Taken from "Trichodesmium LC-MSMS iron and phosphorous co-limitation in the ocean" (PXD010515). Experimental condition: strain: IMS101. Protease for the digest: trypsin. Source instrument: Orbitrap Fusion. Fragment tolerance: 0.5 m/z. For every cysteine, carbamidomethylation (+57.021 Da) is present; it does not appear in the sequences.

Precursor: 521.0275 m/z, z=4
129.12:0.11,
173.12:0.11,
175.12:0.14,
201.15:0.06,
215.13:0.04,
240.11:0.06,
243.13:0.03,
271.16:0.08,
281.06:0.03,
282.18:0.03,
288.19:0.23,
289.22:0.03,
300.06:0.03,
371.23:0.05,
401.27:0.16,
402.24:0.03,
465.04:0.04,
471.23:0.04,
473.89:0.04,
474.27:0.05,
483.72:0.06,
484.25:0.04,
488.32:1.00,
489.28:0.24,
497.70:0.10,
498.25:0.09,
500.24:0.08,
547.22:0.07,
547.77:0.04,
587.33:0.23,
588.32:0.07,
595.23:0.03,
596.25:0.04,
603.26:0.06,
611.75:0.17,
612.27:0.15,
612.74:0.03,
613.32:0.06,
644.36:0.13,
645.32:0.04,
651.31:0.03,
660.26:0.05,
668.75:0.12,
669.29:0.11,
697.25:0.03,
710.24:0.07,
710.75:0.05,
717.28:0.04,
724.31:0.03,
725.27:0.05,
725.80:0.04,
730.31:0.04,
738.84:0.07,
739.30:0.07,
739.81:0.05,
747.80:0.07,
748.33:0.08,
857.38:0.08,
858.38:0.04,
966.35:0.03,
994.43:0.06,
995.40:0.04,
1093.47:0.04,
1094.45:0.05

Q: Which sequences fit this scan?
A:
* KEIELEDHVENTGVSLIR, firm

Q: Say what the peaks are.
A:
175.12 y1
201.15 y3^2
240.11 b2-H2O
271.16 y2-NH3
288.19 y2
371.23 b3
401.27 y3
402.24 y3 M+1
471.23 y4-NH3
488.32 y4
489.28 y4 M+1
497.70 b8^2
500.24 b4
547.22 b9^2
587.33 y5
588.32 y5 M+1
611.75 b10^2
644.36 y6
645.32 y6 M+1
668.75 b11^2
747.80 b13^2
857.38 b7
858.38 b7 M+1
994.43 b8
995.40 b8 M+1
1093.47 b9

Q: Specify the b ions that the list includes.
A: b3, b4, b7, b8, b9, b10, b11 and b13.